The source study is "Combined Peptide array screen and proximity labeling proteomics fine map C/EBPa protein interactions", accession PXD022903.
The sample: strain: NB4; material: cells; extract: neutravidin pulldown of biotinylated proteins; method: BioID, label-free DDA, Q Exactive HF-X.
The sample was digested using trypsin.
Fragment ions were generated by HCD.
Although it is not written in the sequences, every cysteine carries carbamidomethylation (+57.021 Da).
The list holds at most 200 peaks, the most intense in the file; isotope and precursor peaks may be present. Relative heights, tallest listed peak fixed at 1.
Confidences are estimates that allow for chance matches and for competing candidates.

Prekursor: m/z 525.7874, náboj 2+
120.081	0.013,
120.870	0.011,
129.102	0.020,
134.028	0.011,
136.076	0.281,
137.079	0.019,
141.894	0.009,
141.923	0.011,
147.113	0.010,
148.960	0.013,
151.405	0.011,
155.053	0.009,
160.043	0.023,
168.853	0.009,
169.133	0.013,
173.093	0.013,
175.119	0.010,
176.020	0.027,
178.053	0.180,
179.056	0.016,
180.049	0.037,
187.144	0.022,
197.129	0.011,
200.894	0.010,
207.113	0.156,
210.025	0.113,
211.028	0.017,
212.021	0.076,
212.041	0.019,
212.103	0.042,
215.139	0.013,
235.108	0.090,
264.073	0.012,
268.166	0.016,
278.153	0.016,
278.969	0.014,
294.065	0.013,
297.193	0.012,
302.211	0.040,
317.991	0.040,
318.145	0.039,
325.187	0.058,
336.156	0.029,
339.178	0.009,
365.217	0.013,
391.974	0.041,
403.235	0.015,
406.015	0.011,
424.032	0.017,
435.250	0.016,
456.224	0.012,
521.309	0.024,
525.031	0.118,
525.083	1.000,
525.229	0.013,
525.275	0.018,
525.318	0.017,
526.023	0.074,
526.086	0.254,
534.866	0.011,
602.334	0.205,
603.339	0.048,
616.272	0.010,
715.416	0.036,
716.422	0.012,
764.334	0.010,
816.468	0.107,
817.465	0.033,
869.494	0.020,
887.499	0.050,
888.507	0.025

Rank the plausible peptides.
YATLPNIMK
Confidence: 99%

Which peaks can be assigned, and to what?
{"129.102": "y1-H2O", "136.076": "Y immonium", "137.079": "Y immonium M+1", "147.113": "y1", "173.093": "int AT", "187.144": "int TL-CO", "197.129": "int TL-H2O", "207.113": "a2", "212.103": "int PN", "215.139": "int TL", "235.108": "b2", "278.153": "y2", "318.145": "b3-H2O", "325.187": "int LPN", "336.156": "b3", "435.250": "y8-H2O++", "602.334": "y5", "603.339": "y5 M+1", "715.416": "y6", "716.422": "y6 M+1", "816.468": "y7", "817.465": "y7 M+1", "869.494": "y8-H2O", "887.499": "y8", "888.507": "y8 M+1"}